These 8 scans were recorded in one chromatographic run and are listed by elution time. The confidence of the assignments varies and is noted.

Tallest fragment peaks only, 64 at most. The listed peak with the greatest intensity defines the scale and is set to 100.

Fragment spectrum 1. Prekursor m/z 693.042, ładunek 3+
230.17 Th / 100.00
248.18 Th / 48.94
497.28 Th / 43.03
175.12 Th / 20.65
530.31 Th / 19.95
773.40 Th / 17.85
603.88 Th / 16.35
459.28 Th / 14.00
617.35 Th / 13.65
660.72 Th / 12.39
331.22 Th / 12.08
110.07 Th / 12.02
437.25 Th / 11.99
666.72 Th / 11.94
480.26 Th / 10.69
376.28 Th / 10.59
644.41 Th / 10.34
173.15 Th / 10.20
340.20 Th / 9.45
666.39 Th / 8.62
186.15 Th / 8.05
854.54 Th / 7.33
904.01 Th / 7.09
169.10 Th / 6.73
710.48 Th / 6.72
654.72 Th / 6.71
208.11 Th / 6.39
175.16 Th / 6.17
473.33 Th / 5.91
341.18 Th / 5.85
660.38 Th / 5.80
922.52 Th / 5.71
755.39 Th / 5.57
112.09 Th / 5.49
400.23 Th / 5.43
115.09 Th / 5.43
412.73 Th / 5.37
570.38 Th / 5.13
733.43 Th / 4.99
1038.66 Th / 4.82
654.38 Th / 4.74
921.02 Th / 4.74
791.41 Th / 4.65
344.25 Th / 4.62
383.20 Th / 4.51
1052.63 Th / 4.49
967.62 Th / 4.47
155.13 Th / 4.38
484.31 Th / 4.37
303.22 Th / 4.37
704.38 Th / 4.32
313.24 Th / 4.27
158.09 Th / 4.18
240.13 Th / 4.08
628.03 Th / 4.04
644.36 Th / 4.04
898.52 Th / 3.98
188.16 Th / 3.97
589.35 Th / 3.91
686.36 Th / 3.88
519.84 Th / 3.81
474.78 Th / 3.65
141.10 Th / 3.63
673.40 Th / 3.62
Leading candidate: (tmt)-TQASSS(ph)PAALK(tmt)PPAGR
Probability: 95%
Could also be: none in contention
Modified residues: a TMT 6/10/11-plex tag on the N-terminus, phosphorylation on S6 and a TMT 6/10/11-plex tag on K11
Backbone bonds with an ion: 12 of 15
Source protein: Bridge-like lipid transfer protein family member 3A (BLTP3A, Q6BDS2)
Ions assigned: 112.09 is Imm-R-NH3 | 158.09 is y1-NH3 | 175.12 is y1 | 230.17 is whole tag | 240.13 is internal-PAA | 303.22 is a1 | 331.22 is b1 | 383.20 is y4-NH3 | 400.23 is y4 | 459.28 is b2 | 480.26 is y5-NH3 | 484.31 is y7²⁺ | 497.28 is y5 | 519.84 is y8²⁺ | 530.31 is b3 | 589.35 is a4 | 603.88 is y10²⁺ | 617.35 is b4 | 660.38 is parent-H3PO4³⁺ | 660.72 is parent-H3PO4³⁺ iso1 | 686.36 is b5-H2O | 704.38 is b5 | 710.48 is internal-PAALK(tmt) | 773.40 is b6-H3PO4 | 854.54 is y6 | 967.62 is y7 | 1038.66 is y8

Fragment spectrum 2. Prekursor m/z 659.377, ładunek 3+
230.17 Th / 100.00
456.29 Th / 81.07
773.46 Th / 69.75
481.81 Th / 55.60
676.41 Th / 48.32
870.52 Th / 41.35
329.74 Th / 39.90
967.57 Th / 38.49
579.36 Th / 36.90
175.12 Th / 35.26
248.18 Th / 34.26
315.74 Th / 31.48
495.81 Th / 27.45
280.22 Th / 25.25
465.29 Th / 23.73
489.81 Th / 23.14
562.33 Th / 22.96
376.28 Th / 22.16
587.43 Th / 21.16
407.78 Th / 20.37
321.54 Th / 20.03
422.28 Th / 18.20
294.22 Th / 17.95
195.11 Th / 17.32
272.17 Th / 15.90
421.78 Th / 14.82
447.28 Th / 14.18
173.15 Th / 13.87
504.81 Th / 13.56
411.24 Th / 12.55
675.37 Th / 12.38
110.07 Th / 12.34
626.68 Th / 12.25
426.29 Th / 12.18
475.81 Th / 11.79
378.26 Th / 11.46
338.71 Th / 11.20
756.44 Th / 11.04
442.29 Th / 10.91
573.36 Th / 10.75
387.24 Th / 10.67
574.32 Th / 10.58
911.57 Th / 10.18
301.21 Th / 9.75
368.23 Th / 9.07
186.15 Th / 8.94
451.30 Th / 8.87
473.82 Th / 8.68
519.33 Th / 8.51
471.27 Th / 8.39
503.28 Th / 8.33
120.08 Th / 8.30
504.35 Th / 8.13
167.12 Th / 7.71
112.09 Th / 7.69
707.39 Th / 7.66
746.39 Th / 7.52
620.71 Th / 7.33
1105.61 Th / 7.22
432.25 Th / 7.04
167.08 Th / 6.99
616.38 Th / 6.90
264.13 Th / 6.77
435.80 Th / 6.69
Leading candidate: (tmt)-K(tmt)APSS(ph)PPPPPPPLR
Probability: 98%
Could also be: none in contention
Modified residues: a TMT 6/10/11-plex tag on the N-terminus, a TMT 6/10/11-plex tag on K1 and phosphorylation on S5
Backbone bonds with an ion: 10 of 13
Source protein: Protein Shroom2 (SHROOM2, Q13796)
Ions assigned: 112.09 is Imm-R-NH3 | 167.12 is internal-PP-CO | 175.12 is y1 | 195.11 is internal-PP | 230.17 is whole tag | 294.22 is b1²⁺ | 329.74 is b2²⁺ | 338.71 is y6²⁺ | 368.23 is y3-NH3 | 378.26 is b3²⁺ | 387.24 is y7²⁺ | 421.78 is b4²⁺ | 456.29 is b5-H3PO4²⁺ | 504.81 is b6-H3PO4²⁺ | 562.33 is y5-NH3 | 579.36 is y5 | 587.43 is b1 | 676.41 is y6 | 756.44 is y7-NH3 | 773.46 is y7 | 870.52 is y8 | 911.57 is b5-H3PO4 | 967.57 is y9

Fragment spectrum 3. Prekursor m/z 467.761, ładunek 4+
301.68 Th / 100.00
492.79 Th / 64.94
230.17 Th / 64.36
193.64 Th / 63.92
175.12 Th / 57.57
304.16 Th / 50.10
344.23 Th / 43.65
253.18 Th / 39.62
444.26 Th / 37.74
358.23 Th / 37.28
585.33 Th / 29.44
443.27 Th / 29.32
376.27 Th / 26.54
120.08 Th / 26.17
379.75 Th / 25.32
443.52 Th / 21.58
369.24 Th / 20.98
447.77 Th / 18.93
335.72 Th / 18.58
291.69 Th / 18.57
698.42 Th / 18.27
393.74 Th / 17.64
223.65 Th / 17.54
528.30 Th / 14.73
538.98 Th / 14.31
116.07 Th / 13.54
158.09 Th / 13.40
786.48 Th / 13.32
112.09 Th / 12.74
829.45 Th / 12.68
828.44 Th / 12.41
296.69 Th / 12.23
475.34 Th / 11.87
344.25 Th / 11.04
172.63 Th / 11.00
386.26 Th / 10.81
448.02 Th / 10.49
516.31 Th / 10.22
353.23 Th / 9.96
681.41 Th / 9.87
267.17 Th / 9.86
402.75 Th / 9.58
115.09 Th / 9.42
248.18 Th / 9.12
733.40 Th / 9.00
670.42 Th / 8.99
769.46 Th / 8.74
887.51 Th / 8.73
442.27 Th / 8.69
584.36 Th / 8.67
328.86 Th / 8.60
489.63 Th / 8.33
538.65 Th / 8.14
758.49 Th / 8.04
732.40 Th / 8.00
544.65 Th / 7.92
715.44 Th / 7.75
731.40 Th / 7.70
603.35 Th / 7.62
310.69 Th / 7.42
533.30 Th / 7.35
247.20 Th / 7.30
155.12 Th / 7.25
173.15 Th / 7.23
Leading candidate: (tmt)-RFS(ph)LAPPK(tmt)EER
Probability: 99%
Could also be: none in contention
Modified residues: a TMT 6/10/11-plex tag on the N-terminus, phosphorylation on S3 and a TMT 6/10/11-plex tag on K8
Backbone bonds with an ion: 7 of 10
Source protein: Protein Daple (CCDC88C, Q9P219)
Ions assigned: 112.09 is Imm-R-NH3 | 120.08 is Imm-F | 158.09 is y1-NH3 | 175.12 is y1 | 193.64 is b1²⁺ | 230.17 is whole tag | 267.17 is b2²⁺ | 301.68 is b3-H3PO4²⁺ | 304.16 is y2 | 328.86 is y6³⁺ | 358.23 is b4-H3PO4²⁺ | 393.74 is b5-H3PO4²⁺ | 442.27 is b6-H3PO4²⁺ | 443.27 is parent-H3PO4⁴⁺ | 443.52 is parent-H3PO4⁴⁺ iso1 | 444.26 is y5²⁺ | 492.79 is y6²⁺ | 516.31 is b2-NH3 | 528.30 is y7²⁺ | 584.36 is internal-PK(tmt)E | 681.41 is internal-PPK(tmt)E | 715.44 is b4-H3PO4 | 786.48 is b5-H3PO4 | 887.51 is y5

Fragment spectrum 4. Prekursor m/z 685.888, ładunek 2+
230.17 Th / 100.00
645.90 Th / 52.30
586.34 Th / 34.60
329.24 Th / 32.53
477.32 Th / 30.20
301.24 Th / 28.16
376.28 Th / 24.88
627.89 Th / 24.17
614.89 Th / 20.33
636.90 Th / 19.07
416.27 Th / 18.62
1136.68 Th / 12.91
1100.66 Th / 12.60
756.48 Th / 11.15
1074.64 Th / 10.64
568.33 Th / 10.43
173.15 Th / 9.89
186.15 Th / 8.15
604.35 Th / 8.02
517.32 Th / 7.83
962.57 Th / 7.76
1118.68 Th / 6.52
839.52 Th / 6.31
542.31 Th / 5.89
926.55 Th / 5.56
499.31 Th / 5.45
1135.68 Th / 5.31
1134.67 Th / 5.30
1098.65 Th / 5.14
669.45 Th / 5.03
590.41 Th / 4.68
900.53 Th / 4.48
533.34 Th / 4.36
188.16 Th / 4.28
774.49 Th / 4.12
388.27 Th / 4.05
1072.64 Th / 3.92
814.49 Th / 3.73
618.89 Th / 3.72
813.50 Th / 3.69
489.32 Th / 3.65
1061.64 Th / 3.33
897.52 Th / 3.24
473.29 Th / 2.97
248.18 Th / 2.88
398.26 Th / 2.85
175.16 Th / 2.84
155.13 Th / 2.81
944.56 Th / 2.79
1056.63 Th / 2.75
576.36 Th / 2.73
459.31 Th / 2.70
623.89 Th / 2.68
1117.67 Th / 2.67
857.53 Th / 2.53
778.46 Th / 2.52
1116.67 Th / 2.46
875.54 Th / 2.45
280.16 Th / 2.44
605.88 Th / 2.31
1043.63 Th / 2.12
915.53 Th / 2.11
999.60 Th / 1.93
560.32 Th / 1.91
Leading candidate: (tmt)-VSTS(ph)PLTK(tmt)
Probability: 80%
Could also be: (tmt)-VSTSPLT(ph)K(tmt) (15%)
The peaks do not settle the modification site.
Source protein: Thioredoxin-related transmembrane protein 2 (TMX2, Q9Y320)
Ions assigned, taking the likeliest candidate: 230.17 is whole tag | 301.24 is a1 | 329.24 is b1 | 376.28 is y1 | 388.27 is a2 | 398.26 is b2-H2O | 416.27 is b2 | 459.31 is y2-H2O | 477.32 is y2 | 489.32 is a3 | 499.31 is b3-H2O | 517.32 is b3 | 586.34 is b4-H3PO4 | 590.41 is y3 | 636.90 is parent-H3PO4²⁺ | 669.45 is y4-H2O | 756.48 is y5-H3PO4 | 857.53 is y6-H3PO4 | 897.52 is b7-H3PO4 | 944.56 is y7-H3PO4

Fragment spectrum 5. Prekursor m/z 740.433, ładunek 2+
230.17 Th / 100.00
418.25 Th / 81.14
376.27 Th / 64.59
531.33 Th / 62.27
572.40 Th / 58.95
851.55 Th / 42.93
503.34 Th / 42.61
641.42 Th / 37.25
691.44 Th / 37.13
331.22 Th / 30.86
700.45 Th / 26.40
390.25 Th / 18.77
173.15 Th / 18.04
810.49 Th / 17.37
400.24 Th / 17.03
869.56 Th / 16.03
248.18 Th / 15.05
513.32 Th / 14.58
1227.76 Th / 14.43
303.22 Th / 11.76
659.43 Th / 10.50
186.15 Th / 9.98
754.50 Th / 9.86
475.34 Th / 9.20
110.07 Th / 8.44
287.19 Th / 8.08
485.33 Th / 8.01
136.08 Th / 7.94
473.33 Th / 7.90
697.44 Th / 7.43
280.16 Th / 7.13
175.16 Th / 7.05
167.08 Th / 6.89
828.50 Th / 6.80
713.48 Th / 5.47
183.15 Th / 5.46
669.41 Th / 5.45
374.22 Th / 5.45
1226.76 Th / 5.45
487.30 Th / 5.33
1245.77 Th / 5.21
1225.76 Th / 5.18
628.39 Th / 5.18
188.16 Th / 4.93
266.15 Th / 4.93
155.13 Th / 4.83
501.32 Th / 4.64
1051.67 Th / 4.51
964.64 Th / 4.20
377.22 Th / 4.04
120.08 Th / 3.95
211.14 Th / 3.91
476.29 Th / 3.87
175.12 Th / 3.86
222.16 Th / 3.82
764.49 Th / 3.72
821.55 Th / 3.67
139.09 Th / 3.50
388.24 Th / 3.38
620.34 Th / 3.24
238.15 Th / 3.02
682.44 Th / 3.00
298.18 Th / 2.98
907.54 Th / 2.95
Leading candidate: (tmt)-TSLPLS(ph)PVK(tmt)
Probability: 99%
Could also be: none in contention
Modified residues: a TMT 6/10/11-plex tag on the N-terminus, phosphorylation on S6 and a TMT 6/10/11-plex tag on K9
Backbone bonds with an ion: 7 of 8
Source protein: Ankyrin repeat and LEM domain-containing protein 2 (ANKLE2, Q86XL3)
Ions assigned: 183.15 is internal-LP-CO | 211.14 is internal-LP | 230.17 is whole tag | 280.16 is internal-SLP-H2O | 298.18 is internal-SLP | 303.22 is a1 | 331.22 is b1 | 376.27 is y1 | 390.25 is a2 | 400.24 is b2-H2O | 418.25 is b2 | 475.34 is y2 | 503.34 is a3 | 513.32 is b3-H2O | 531.33 is b3 | 572.40 is y3 | 628.39 is b4 | 641.42 is y4-H3PO4 | 691.44 is parent-H3PO4²⁺ | 754.50 is y5-H3PO4 | 810.49 is b6-H3PO4 | 851.55 is y6-H3PO4 | 907.54 is b7-H3PO4 | 964.64 is y7-H3PO4 | 1051.67 is y8-H3PO4

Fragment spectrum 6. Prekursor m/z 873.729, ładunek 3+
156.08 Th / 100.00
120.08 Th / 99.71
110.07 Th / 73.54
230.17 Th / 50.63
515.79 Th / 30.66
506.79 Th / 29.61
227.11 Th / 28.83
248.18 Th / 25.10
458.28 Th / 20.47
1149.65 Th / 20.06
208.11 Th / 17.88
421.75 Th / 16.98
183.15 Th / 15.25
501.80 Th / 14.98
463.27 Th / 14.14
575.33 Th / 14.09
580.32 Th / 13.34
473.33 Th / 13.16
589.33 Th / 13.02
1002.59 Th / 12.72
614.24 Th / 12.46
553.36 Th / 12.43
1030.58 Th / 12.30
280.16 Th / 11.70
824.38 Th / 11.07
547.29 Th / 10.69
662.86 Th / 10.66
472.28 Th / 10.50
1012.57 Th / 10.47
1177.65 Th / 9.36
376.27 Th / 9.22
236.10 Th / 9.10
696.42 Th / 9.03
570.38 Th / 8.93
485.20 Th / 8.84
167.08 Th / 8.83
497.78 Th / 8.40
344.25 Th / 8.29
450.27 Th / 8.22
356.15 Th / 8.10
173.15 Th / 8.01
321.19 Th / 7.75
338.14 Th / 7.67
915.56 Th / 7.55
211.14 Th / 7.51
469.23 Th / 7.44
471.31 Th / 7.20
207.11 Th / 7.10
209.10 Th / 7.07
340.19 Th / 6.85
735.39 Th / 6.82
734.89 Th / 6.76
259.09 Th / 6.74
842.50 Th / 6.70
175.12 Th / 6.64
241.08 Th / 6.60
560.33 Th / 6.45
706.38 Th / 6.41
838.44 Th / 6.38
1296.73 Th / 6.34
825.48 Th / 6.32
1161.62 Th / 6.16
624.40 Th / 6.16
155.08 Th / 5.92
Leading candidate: (tmt)-RALASNTSFFSGC(cam)S(ph)PIEEEAH
Probability: 99%
Could also be: none in contention
Modified residues: a TMT 6/10/11-plex tag on the N-terminus, carbamidomethylation on C13 and phosphorylation on S14
Backbone bonds with an ion: 13 of 20
Ions assigned: 110.07 is Imm-H | 120.08 is Imm-F | 156.08 is y1 | 183.15 is internal-PI-CO | 209.10 is y2-H2O | 211.14 is internal-PI | 227.11 is y2 | 230.17 is whole tag | 241.08 is internal-EE-H2O | 259.09 is internal-EE | 338.14 is y3-H2O | 340.19 is internal-PIE | 356.15 is y3 | 421.75 is b6²⁺ | 463.27 is b7-H2O²⁺ | 469.23 is internal-PIEE | 472.28 is b7²⁺ | 485.20 is y4 | 506.79 is b8-H2O²⁺ | 515.79 is b8²⁺ | 553.36 is b3-NH3 | 580.32 is b9-H2O²⁺ | 589.33 is b9²⁺ | 614.24 is y5 | 624.40 is b4-NH3 | 662.86 is b10²⁺ | 706.38 is b11²⁺ | 734.89 is b12²⁺ | 735.39 is b12²⁺ iso1 | 824.38 is y7 | 825.48 is b6-NH3 | 842.50 is b6 | 1002.59 is a8 | 1012.57 is b8-H2O | 1030.58 is b8 | 1149.65 is a9 | 1177.65 is b9

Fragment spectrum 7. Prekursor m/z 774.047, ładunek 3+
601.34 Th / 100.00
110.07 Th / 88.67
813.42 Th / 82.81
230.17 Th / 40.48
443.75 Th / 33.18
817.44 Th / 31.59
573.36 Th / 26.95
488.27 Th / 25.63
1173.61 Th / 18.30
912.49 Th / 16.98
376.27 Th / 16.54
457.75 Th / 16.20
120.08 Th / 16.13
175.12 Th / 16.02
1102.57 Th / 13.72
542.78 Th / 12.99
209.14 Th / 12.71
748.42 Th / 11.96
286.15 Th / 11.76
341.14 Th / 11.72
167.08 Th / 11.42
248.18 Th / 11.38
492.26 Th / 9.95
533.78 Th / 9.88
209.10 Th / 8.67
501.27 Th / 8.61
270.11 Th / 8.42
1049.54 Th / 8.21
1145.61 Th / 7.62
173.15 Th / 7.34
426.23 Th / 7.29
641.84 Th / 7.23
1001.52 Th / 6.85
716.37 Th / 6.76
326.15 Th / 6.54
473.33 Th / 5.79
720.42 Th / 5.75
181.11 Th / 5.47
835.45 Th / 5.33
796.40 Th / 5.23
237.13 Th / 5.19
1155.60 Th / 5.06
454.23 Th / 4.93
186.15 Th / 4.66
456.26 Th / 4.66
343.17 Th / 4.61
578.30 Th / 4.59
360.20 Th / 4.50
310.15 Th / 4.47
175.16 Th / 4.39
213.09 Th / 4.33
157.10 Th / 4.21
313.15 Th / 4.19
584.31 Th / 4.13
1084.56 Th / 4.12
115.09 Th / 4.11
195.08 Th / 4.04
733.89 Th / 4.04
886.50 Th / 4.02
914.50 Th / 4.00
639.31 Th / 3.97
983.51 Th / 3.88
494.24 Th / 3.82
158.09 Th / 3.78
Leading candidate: (tmt)-GSGGLFS(ph)PSTAHVPDGALGQR
Probability: 70%
Could also be: (tmt)-GSGGLFSPS(ph)TAHVPDGALGQR (20%); (tmt)-GSGGLFSPST(ph)AHVPDGALGQR (5%)
The peaks do not settle the modification site.
Source protein: 182 kDa tankyrase-1-binding protein (TNKS1BP1, Q9C0C2)
Ions assigned, taking the likeliest candidate: 110.07 is Imm-H | 120.08 is Imm-F | 158.09 is y1-NH3 | 175.12 is y1 | 181.11 is internal-AH-CO | 209.10 is internal-AH | 209.14 is internal-HV-CO | 213.09 is internal-PD | 230.17 is whole tag | 237.13 is internal-HV | 270.11 is internal-PDG | 286.15 is y2-NH3 | 310.15 is internal-TAH | 341.14 is internal-PDGA | 343.17 is y3-NH3 | 360.20 is y3 | 454.23 is internal-PDGAL | 456.26 is y4-NH3 | 488.27 is b4 | 494.24 is internal-PSTAH | 573.36 is a5 | 584.31 is y6-NH3 | 601.34 is b5 | 716.37 is y7 | 720.42 is a6 | 748.42 is b6 | 796.40 is y8-NH3 | 813.42 is y8 | 817.44 is b7-H3PO4 | 912.49 is y9 | 914.50 is b8-H3PO4 | 1001.52 is b9-H3PO4 | 1049.54 is y10 | 1102.57 is b10-H3PO4 | 1173.61 is b11-H3PO4

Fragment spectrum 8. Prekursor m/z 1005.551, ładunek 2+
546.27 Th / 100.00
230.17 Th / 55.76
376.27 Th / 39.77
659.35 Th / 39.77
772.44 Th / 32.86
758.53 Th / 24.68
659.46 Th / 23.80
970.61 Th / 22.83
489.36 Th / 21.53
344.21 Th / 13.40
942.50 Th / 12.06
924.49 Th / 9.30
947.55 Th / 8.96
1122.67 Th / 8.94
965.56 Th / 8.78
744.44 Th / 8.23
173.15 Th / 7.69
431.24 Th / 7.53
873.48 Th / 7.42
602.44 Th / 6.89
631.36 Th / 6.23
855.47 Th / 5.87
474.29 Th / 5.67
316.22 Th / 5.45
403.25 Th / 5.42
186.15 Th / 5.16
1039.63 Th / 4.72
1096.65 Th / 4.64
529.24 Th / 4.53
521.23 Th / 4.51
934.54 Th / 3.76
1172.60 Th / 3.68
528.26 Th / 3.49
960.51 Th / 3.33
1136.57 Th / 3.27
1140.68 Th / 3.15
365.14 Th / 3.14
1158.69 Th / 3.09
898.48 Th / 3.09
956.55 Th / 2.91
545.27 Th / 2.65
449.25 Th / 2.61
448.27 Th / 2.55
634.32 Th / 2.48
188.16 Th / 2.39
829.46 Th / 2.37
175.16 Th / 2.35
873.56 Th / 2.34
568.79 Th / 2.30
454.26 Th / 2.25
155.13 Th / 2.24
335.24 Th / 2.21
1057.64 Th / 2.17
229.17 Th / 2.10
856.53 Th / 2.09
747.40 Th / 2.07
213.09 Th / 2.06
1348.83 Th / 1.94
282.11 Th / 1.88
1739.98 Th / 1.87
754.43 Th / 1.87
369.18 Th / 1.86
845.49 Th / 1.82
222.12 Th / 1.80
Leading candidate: (tmt)-NSDLLTS(ph)PDVGLLK(tmt)
Probability: 95%
Could also be: none in contention
Modified residues: a TMT 6/10/11-plex tag on the N-terminus, phosphorylation on S7 and a TMT 6/10/11-plex tag on K14
Backbone bonds with an ion: 13 of 13
Source protein: Transcription factor Jun (JUN, P05412)
Ions assigned: 213.09 is internal-PD | 230.17 is whole tag | 316.22 is a1 | 344.21 is b1 | 369.18 is internal-PDVG | 376.27 is y1 | 403.25 is a2 | 431.24 is b2 | 489.36 is y2 | 528.26 is b3-H2O | 529.24 is b3-NH3 | 546.27 is b3 | 602.44 is y3 | 631.36 is a4 | 659.35 is b4 | 659.46 is y4 | 744.44 is a5 | 754.43 is b5-H2O | 758.53 is y5 | 772.44 is b5 | 845.49 is a6 | 855.47 is b6-H2O | 856.53 is y6-NH3 | 873.48 is b6 | 873.56 is y6 | 942.50 is b7-H3PO4 | 956.55 is parent-H3PO4²⁺ | 970.61 is y7 | 1039.63 is y8-H3PO4 | 1140.68 is y9-H3PO4

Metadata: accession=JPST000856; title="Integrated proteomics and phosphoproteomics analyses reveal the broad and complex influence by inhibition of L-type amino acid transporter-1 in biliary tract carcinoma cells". The biological material was derived from Homo sapiens. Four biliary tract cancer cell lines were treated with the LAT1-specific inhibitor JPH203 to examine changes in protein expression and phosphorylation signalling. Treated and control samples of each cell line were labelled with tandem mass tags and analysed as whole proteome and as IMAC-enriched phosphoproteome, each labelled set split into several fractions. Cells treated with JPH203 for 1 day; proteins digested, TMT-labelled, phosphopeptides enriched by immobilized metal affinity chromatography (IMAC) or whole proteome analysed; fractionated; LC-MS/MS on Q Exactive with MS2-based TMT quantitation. The sample: strain: HuCCT1; material: biliary tract cancer cells; extract: IMAC phosphopeptide enrichment. The peptides result from digestion with trypsin. The mass spectrometer was Q Exactive.